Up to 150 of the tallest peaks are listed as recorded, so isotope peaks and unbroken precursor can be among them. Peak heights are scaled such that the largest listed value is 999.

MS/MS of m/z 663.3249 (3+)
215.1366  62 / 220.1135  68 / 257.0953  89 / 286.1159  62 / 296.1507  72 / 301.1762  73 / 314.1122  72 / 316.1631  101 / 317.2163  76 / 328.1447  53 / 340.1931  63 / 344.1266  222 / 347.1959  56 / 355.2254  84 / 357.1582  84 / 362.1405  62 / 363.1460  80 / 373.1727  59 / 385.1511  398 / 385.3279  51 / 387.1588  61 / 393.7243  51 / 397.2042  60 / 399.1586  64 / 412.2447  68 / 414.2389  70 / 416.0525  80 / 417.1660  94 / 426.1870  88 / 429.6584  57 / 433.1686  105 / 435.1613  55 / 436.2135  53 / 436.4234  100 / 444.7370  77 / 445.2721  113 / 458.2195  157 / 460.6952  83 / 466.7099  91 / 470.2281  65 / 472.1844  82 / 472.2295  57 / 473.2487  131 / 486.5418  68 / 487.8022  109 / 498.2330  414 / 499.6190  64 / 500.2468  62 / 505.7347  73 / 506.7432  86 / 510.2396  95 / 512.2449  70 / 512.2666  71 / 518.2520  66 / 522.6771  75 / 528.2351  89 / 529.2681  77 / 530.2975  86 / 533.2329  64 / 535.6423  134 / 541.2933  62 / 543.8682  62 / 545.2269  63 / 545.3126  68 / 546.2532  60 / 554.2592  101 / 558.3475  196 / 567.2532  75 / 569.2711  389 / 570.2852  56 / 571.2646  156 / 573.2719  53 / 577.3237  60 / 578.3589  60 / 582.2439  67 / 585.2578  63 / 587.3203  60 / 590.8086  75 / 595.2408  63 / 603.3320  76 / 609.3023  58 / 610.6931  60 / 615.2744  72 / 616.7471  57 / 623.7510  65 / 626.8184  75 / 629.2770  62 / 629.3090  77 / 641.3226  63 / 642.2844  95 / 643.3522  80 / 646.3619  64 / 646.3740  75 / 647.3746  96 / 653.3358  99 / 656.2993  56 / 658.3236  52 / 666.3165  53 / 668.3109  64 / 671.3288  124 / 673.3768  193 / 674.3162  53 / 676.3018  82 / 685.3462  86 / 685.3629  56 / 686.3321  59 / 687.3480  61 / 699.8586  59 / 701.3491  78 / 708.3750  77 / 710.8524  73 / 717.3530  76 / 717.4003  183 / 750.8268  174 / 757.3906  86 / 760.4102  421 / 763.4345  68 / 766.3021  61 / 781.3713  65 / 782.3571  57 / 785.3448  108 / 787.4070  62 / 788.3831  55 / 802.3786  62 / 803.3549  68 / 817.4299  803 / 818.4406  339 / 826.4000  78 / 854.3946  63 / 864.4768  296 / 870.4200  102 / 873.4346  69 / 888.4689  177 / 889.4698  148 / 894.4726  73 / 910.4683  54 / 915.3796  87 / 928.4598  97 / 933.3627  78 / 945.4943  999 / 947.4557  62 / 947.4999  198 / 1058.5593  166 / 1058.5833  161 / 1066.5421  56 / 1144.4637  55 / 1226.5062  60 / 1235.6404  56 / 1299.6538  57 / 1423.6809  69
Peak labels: y3 +GIK = 317.2163; y4 +Q = 445.2721; y5 +L = 558.3475; y6 +D = 673.3768; y7 +S = 760.4102; y8 +G = 817.4299; y9 +A = 888.4689; y9^2+ = 444.7370; y10 +G = 945.4943; y10^2+ = 473.2487; y11 +L = 1058.5833; b2 +C[Pyro-carbamidomethyl]I = 257.0953; b3 +G = 314.1122; b4 +A = 385.1511; b5 +I = 498.2330; b6 +A = 569.2711; y10-NH3 = 928.4598; y14-H2O^2+ = 701.3491; a3 = 286.1159; a4 = 357.1582; internal IAM = 316.1631; internal AMTE = 433.1686; y8 M+1 = 818.4406; y9 M+1 = 889.4698
Likeliest peptide: C[Pyro-carbamidomethyl]IGAIAMTELGAGSDLQGIK
Confidence: likely
Neutral mass: 1986.953 Da

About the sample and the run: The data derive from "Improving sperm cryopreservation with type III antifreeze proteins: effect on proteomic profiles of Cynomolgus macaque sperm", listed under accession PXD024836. Conditions of this sample: organism: Macaca fascicularis; material: sperm. The protease here was trypsin. Tandem mass spectra were obtained on timsTOF Pro.